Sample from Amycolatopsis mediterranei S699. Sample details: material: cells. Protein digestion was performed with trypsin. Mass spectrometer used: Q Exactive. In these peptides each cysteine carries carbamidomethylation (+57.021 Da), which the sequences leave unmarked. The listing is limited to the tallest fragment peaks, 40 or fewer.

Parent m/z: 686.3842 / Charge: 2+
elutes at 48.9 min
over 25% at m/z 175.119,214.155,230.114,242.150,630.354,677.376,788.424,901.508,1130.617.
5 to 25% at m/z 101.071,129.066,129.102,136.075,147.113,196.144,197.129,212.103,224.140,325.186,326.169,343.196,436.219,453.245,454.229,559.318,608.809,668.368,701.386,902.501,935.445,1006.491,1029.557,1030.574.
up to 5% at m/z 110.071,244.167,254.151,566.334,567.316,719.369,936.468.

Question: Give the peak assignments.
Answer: 175.119 (y1), 559.318 (y5), 630.354 (y6), 701.386 (y7), 788.424 (y8), 901.508 (y9), 1029.557 (y10), 1130.617 (y11), 242.150 (b2), 343.196 (b3), 224.140 (b2-H2O), 325.186 (b3-H2O), 326.169 (b3-NH3), 453.245 (b4-H2O), 454.229 (b4-NH3), 566.334 (b5-H2O), 567.316 (b5-NH3), 101.071 (a1), 214.155 (a2), 677.376 (parent-H2O²⁺), 129.066 (AG internal), 212.103 (TQ-H2O internal), 230.114 (TQ internal)

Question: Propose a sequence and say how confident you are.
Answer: QITQLSAAGLVDR
Est. probability: 99%

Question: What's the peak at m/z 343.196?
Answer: The ion b3 gives the peak at m/z 343.196; it corresponds to the first 3 residues (QIT), charge 1+.

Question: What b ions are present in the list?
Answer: b2 and b3.

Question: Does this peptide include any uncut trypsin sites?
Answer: Zero.